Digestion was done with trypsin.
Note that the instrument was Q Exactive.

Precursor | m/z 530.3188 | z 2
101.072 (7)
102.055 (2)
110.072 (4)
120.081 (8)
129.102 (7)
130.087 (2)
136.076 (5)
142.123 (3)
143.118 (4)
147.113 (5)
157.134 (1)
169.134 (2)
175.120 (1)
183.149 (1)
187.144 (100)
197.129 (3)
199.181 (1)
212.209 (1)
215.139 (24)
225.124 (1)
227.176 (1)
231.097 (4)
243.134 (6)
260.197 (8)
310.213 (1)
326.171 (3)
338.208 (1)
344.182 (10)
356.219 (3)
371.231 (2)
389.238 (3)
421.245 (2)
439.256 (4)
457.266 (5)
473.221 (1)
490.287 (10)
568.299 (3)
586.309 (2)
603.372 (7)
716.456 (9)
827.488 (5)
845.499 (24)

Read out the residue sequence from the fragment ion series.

At charge 2+, a precursor m/z of 530.3188 gives a neutral mass of 1058.623 Da.

Starting from water plus a proton (19.018), the y series reads from the C-terminus:
y1 147.113: +128.095 = K
y2 260.197: +113.084 = L/I
y3 389.238: +129.041 = E
y4 490.287: +101.049 = T
y5 603.372: +113.085 = L/I
y6 716.456: +113.084 = L/I
y7 845.499: +129.043 = E
Intact peptide (MH+) less the final y ion: 214.13 = a gap that fits L/I + T (order open)

We read the b series from the N-terminus, starting from a proton (1.007):
b2 215.139: +214.132 = a gap that fits L/I + T (order open)
b3 344.182: +129.043 = E
b4 457.266: +113.084 = L/I

Sequence with mass gaps: [214.132 Da]ELLTELK. Any L could be I.

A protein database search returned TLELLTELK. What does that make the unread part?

214.132: TL, 214.132 by calculation
Calculated mass 1058.622 Da; observed 1058.623 Da.

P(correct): 99%
Explained peaks:
187.144  a2
845.499  y7
215.139  b2
490.287  y4
344.182  b3
716.456  y6
260.197  y2
129.102  y1-H2O
603.372  y5
243.134  int(LE)
147.113  y1
827.488  y7-H2O
457.266  b4
439.256  b4-H2O
231.097  int(TE)
389.238  y3
197.129  b2-H2O
326.171  b3-H2O
356.219  int(LEL)
371.231  y3-H2O
130.087  y1-NH3
102.055  Imm-E
227.176  int(LL)
199.181  int(LL-CO)
338.208  int(LEL-H2O)
225.124  int(LE-H2O)